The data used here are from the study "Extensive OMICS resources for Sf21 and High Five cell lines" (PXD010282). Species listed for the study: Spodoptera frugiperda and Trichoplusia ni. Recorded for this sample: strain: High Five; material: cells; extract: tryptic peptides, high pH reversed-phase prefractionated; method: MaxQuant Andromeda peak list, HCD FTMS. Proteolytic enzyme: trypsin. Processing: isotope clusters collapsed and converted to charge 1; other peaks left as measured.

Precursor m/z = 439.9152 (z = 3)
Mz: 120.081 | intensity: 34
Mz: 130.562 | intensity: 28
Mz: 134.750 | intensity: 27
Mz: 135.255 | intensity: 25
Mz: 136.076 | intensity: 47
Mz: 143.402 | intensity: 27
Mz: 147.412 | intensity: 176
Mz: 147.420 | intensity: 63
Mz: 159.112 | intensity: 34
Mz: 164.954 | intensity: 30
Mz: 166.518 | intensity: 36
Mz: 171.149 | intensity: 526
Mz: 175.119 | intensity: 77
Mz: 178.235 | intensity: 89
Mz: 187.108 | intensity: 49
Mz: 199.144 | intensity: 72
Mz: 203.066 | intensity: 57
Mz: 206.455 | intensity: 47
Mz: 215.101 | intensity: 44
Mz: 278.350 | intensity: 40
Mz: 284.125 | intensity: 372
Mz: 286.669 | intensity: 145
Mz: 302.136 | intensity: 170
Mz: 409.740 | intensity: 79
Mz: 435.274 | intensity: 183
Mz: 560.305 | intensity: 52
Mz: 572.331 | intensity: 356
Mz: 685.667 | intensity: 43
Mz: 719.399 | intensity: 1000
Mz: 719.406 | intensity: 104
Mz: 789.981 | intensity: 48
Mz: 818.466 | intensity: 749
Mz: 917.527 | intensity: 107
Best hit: VVDSVVFHFIR - secure
PTMs: none
Formula: C63H96N16O15
Bond coverage: 7 of 10
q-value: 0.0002
Organism: Trichoplusia ni
Precursor neutral mass: 1316.724 Da
Fragment assignments: Imm-F 120.081 | int. SV-CO 159.112 | a2 171.149 | y1 175.119 | int. SV 187.108 | b2 199.144 | int. DS 203.066 | int. VD 215.101 | int. VDS-H2O 284.125 | y4²⁺ 286.669 | int. VDS 302.136 | y6²⁺ 409.740 | y3 435.274 | y9²⁺ 560.305 | y4 572.331 | y5 719.399 | y6 818.466 | y7 917.527